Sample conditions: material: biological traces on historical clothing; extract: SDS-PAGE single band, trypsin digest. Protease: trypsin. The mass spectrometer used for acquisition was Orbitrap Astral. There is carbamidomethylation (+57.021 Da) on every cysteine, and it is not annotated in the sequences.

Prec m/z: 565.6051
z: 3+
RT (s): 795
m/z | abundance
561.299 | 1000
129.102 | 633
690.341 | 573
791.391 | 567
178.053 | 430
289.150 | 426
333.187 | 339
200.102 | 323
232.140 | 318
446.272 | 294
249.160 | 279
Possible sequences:
- LKM[Oxidation]EAGNGSTEDLTGR (confidence 0.90)
Modified residues: oxidation on M3
Precursor error: -0.4 ppm
Share of listed intensity explained: 60%
Neutral mass: 1693.793 Da
Residues the ladder does not order: L1-S9, G15-R16
Explained peaks:
m/z 232.14: y2
m/z 333.19: y3
m/z 446.27: y4
m/z 561.30: y5
m/z 690.34: y6
m/z 791.39: y7